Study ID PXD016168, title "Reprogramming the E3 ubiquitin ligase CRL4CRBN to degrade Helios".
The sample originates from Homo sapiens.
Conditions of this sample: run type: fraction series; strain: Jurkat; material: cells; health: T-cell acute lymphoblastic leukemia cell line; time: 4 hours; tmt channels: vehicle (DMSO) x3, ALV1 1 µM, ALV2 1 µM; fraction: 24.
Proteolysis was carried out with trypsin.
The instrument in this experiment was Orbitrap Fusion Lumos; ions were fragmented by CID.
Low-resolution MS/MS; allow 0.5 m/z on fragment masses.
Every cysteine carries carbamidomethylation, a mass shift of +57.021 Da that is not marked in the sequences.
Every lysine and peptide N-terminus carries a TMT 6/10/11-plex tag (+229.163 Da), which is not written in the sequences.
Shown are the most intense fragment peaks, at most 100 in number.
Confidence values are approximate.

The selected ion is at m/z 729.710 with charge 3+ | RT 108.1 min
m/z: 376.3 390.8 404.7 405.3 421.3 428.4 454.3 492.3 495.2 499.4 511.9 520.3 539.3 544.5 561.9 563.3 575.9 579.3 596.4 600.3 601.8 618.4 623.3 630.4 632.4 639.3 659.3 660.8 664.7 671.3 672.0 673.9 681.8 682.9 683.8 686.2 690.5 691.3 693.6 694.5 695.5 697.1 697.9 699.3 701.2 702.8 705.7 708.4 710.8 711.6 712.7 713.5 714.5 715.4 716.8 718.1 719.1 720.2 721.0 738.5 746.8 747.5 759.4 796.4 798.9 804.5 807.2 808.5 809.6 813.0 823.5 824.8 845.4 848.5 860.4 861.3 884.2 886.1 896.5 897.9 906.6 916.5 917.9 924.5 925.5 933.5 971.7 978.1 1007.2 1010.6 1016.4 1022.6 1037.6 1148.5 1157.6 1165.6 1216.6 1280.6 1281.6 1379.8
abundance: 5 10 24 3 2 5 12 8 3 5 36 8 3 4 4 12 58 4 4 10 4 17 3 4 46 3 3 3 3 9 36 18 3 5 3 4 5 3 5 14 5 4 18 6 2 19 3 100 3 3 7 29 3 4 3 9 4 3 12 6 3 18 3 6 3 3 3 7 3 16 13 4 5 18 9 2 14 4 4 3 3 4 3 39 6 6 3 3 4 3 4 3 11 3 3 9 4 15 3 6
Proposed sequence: ELQAHVDQITEMAAVM(+15.99)R (99%)
Modified residues: oxidation on M16
Monoisotopic mass: 2186.1027 Da
Bond coverage: 12 of 16
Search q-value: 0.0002
Source protein: FGFR1 oncogene partner 2 (FGFR1OP2, Q9NVK5)
Protein's organism: Homo sapiens
Stretches of unproven order: E1-Q3, V15-R17
What each peak is: 421.3 is y3 | 492.3 is y4 | 563.3 is y5 | 694.5 is y6 | 823.5 is y7 | 924.5 is y8 | 1037.6 is y9 | 1165.6 is y10 | 1280.6 is y11 | 1379.8 is y12 | 690.5 is y12^2 | 600.3 is b3 | 671.3 is b4 | 808.5 is b5 | 404.7 is b5^2 | 1022.6 is b7 | 511.9 is b7^2 | 575.9 is b8^2 | 632.4 is b9^2 | 747.5 is b11^2 | 813.0 is b12^2 | 848.5 is b13^2 | 884.2 is b14^2 | 673.9 is b10-H2O^2 | 695.5 is y6 M+1 | 809.6 is b5 M+1 | 925.5 is y8 M+1 | 1281.6 is y11 M+1